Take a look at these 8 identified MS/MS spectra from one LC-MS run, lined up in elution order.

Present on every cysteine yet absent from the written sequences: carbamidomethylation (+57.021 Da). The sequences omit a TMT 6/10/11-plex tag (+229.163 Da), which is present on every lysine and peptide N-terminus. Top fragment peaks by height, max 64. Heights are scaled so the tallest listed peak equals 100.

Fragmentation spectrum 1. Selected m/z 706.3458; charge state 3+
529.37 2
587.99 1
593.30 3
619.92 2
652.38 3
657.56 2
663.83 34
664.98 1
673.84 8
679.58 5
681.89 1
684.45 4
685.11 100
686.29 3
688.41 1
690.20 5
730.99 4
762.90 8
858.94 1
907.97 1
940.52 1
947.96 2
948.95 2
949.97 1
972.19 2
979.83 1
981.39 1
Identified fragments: {"y11++": 762.90, "b3 +TM(ox)D": 593.30, "b13++": 972.19}
Proposed peptide: TM(ox)DAGCKPYM(ox)APER, 90%
Share of listed intensity explained: 7%; Bonds covered: 2 of 13; Residues the ladder does not order: T1-D3, A4-E13

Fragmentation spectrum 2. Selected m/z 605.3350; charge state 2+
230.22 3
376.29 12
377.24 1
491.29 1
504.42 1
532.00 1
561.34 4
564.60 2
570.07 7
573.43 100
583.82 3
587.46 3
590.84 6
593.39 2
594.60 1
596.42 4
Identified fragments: {"y4++": 230.22, "b3-NH3": 587.46, "prec-H2O++": 596.42}
Proposed peptide: FNLM(ox)QVGR, 90%
Share of listed intensity explained: 6%; Bonds covered: 1 of 7; Residues the ladder does not order: F1-M4, Q5-R8

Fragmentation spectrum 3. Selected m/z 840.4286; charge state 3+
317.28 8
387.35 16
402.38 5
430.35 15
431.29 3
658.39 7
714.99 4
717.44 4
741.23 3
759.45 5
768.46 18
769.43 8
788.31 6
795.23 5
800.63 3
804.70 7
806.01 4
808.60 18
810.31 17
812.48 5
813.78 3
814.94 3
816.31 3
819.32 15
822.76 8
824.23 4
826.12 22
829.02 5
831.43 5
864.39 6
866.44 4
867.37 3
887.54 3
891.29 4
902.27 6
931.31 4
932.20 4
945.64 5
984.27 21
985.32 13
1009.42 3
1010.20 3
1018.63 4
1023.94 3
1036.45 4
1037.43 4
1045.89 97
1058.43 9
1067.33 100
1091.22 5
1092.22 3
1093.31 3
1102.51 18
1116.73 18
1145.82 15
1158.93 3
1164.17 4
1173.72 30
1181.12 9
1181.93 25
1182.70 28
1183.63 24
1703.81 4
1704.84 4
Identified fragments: {"y3 +VLR": 387.35, "y6 +SQD": 717.44, "y8 +VA": 887.54, "y12++": 714.99, "y18++": 1045.89, "y19++ +L": 1102.51, "b1 +S": 317.28, "b2 +L": 430.35, "b4 +PM": 658.39, "b5 +T": 759.45, "b11++": 768.46, "b13++ +PV": 866.44, "b14++ +A": 902.27, "b15++ +S": 945.64, "b17++ +QD": 1067.33, "b18++ +V": 1116.73, "b19-H2O++": 1164.17, "a2": 402.38, "b17-H2O++ or b17-NH3++": 1058.43, "b2 isotope": 431.29}
Proposed peptide: SLPMTCTACQRPVASQDVLR, 99%
Share of listed intensity explained: 48%; Bonds covered: 12 of 19; Residues the ladder does not order: P3-M4, C6-A8, C9-R11, Q16-D17, L19-R20

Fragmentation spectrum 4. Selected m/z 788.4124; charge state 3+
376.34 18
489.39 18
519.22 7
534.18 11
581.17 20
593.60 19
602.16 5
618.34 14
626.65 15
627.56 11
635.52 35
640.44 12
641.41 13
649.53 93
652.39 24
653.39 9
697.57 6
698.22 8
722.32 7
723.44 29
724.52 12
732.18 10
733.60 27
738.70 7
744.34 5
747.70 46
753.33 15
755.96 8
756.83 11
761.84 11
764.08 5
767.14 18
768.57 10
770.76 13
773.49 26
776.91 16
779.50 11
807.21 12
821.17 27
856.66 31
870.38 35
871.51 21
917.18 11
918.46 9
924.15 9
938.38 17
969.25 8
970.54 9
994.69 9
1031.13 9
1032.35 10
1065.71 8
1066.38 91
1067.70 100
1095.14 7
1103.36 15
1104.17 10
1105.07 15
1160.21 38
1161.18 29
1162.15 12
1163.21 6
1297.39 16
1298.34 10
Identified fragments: {"y1 +K": 376.34, "y2 +L": 489.39, "y3 +Y": 652.39, "y4 +A": 723.44, "y5 +F": 870.38, "y7 +PV": 1066.38, "y8++ +H": 602.16, "b2 +CE": 519.22, "b3 +V": 618.34, "b4 +N": 732.18, "b6 +GQ": 917.18, "b8 +NE": 1160.21, "b8++": 581.17, "b9 +H": 1297.39, "b9++": 649.53, "b10++ +P": 698.22, "b11++ +V": 747.70, "b12++ +F": 821.17, "b13++ +A": 856.66, "b14++ +Y": 938.38, "b15++ +L": 994.69, "b9-H2O++": 640.44, "y3 isotope": 653.39, "y4 isotope": 724.52, "y5 isotope": 871.51, "b8 isotope": 1161.18, "b9 isotope": 1298.34}
Proposed peptide: CEVNGQNEHPVFAYLK, 99%
Share of listed intensity explained: 55%; Bonds covered: 12 of 15; Residues the ladder does not order: C1-E2, G5-Q6, N7-E8

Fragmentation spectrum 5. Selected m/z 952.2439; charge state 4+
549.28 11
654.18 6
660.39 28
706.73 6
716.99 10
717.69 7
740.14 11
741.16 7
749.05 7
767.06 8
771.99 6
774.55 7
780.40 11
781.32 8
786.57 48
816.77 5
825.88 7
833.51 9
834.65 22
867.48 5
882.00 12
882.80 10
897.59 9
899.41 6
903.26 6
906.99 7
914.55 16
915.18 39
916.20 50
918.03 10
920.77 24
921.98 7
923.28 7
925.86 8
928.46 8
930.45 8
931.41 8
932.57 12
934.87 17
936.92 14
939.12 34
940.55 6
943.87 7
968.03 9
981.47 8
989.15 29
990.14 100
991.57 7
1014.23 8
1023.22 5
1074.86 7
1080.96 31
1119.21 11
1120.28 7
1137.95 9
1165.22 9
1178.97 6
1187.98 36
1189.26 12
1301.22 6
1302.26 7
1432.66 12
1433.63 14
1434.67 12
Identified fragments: {"y5": 549.28, "y14": 1432.66, "y14++": 716.99, "y18++": 915.18, "b13++": 882.00, "b14++ +N": 939.12, "b19++": 1187.98}
Proposed peptide: KAEFPSSGSNSVLNTPPTTPESPSSVTVTEGSR, 90%
Share of listed intensity explained: 17%; Bonds covered: 5 of 32; Residues the ladder does not order: K1-L13, P16-T19, P20-V28, T29-R33

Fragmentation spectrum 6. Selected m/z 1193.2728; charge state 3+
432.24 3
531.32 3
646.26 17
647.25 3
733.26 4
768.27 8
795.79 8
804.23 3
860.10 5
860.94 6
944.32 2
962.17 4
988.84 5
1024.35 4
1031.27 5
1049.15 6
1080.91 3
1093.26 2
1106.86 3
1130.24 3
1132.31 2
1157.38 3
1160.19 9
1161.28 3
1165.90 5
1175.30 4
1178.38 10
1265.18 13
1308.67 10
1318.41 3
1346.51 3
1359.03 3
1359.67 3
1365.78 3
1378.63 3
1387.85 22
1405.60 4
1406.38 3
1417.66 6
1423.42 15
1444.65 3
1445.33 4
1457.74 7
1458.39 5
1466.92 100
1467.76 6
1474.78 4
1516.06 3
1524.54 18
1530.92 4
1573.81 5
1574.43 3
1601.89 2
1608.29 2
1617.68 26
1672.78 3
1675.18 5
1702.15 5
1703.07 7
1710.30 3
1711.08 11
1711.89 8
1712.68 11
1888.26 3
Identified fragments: {"y8": 768.27, "y19++": 795.79, "y23++": 988.84, "y24++ +A": 1024.35, "y25++ +L": 1080.91, "y27++ +AV": 1165.90, "y29++ +PT": 1265.18, "y30++ +S": 1308.67, "y31++ +T": 1359.03, "y32++ +G": 1387.85, "y33++ +A": 1423.42, "y34++ +S": 1466.92, "y35++ +D": 1524.54, "y37++ +SV": 1617.68, "b2 +DS": 432.24, "b3 +V": 531.32, "b4 +D": 646.26, "b5 +S": 733.26, "b6 +A": 804.23, "b8 +GT": 962.17, "b12": 1318.41, "b16": 1672.78, "b30++": 1405.60, "b37++": 1702.15, "y16-NH3": 1346.51, "b9-H2O": 1031.27, "b17-NH3": 1712.68, "b4 isotope": 647.25}
Proposed peptide: DSVDSAGTSPTAVLAAGEEVGAGGGPGGGRPGAGTPLR, 99%
Share of listed intensity explained: 65%; Bonds covered: 18 of 37; Residues the ladder does not order: P10-T11, G17-E19, V20-R30, P31-L37

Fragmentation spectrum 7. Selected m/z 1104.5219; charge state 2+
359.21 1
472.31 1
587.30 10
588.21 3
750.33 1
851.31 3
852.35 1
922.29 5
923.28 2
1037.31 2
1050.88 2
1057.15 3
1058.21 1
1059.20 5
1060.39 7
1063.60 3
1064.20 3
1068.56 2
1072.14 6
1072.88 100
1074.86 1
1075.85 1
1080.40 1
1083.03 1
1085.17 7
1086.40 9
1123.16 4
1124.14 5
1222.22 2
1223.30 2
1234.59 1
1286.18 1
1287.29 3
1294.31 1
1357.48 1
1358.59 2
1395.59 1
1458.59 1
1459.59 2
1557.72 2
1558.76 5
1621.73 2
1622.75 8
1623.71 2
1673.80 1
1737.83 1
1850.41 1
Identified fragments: {"y9": 1123.16, "b3 +EID": 587.30, "b5 +YT": 851.31, "b6 +A": 922.29, "b7 +Y": 1085.17, "a11": 1558.76, "b3 isotope": 588.21, "b5 isotope": 852.35, "b6 isotope": 923.28}
Proposed peptide: EIDYTAYPWFAGNM(ox)ER, 90%
Share of listed intensity explained: 18%; Bonds covered: 4 of 15; Residues the ladder does not order: E1-D3, Y4-T5, P8-R16

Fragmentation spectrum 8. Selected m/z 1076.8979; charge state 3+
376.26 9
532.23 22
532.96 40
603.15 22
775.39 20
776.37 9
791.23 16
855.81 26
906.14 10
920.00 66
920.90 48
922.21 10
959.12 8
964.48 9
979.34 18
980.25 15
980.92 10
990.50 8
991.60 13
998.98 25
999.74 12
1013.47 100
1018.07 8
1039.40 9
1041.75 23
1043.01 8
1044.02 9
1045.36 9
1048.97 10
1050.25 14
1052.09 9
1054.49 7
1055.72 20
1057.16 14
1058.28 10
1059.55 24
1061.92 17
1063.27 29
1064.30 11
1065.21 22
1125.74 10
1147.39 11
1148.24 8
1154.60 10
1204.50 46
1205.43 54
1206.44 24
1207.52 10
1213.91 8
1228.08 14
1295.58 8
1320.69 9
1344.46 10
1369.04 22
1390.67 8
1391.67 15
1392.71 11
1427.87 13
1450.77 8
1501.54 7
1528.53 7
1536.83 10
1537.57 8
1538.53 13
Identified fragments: {"y1 +K": 376.26, "y5": 775.39, "y6 +F": 922.21, "y7 +G": 979.34, "y9 +PQ": 1204.50, "y10 +W": 1390.67, "b5": 1063.27, "b5++": 532.23, "b10++": 855.81, "b11++ +E": 920.00, "b12++ +W": 1013.47, "b13++ +P": 1061.92, "b14++ +Q": 1125.74, "y11-H2O": 1501.54, "b5-H2O": 1045.36, "a7": 1295.58, "y5 isotope": 776.37, "b5 isotope": 1064.30}
Proposed peptide: TYPKDPYQEEEWPQGFGQLTK, 99%
Share of listed intensity explained: 38%; Bonds covered: 9 of 20; Residues the ladder does not order: T1-D5, P6-E10, G17-T20

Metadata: Origin (species): Homo sapiens. Conditions of this sample: run type: fraction series; material: hiPSC-derived pancreatic endocrine cells and adult pancreatic islets (mixed in TMT pool); extract: basic pH reversed-phase peptide fraction. The digesting enzyme was trypsin. The measurements used Orbitrap Fusion as the mass spectrometer and CID for fragmentation. The fragment scans are low resolution (about ±0.5 m/z).